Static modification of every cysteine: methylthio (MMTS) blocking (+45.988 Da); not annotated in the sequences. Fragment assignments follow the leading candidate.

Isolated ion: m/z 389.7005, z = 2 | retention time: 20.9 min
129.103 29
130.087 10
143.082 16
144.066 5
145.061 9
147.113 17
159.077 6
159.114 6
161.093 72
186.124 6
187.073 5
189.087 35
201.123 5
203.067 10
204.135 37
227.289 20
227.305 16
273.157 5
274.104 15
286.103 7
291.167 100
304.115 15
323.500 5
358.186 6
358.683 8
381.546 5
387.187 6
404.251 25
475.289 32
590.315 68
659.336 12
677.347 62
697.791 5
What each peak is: 291.167: y3 | 161.093: a2 | 590.315: y6 | 677.347: y7 | 204.135: y2 | 189.087: b2 | 475.289: y5 | 129.103: y1-H2O | 404.251: y4 | 147.113: y1 | 274.104: int(SDA) | 304.115: b3 | 659.336: y7-H2O | 130.087: y1-NH3 | 203.067: int(SD) | 145.061: int(SG) | 286.103: b3-H2O | 186.124: y2-H2O | 387.187: int(SDAI) | 159.077: int(DA-CO) | 201.123: int(IS) | 187.073: int(DA) | 273.157: y3-H2O
Hits: {"TSDAISGK": "almost certain"}
PTMs: none; Calculated mass: 777.3868 Da; Precursor error: -0.5 ppm; Share of listed intensity explained: 86%; Cleavages seen: 7 of 7; Measured neutral mass: 777.386 Da

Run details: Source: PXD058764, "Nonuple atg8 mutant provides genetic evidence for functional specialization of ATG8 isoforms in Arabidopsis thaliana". The sample derives from Arabidopsis thaliana. Recorded for this sample: strain: Col-0; material: seedlings, 7-day-old; extract: streptavidin pull-down of biotinylated proteins, on-bead trypsin digest. Digestion was done with trypsin. The instrument was Orbitrap Exploris 480, and the fragmentation method was HCD.